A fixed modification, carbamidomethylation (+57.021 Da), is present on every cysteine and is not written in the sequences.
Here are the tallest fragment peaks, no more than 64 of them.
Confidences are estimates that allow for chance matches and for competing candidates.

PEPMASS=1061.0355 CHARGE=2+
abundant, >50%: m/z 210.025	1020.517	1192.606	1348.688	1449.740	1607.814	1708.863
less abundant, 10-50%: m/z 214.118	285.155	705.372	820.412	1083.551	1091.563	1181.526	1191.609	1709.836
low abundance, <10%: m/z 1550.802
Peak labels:
ion	m/z
y12+	1192.606
y14+	1348.688
y17+	1607.814
y15+	1449.740
y10+	1020.517
y18+	1708.863
b2+	214.118
b12-H2O+	1083.551
y8+	820.412
y11+	1091.563
b3+	285.155
y7+	705.372
y16+	1550.802
Leading candidate: VNAQTGTTGVTASIDSATGQ[Deamidated]LK
Est. probability: 90%
Theoretical neutral mass: 2120.0597 Da
Precursor error: -1.5 ppm
Intensity explained: 82%
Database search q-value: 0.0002
Protein: Flagellin (fliC, Q88ES5)
Measured neutral mass: 2120.056 Da

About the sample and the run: Sample source (organism): Pseudomonas putida KT2440. Enzymatic digestion was performed using trypsin. The mass spectrometer was LTQ Orbitrap XL.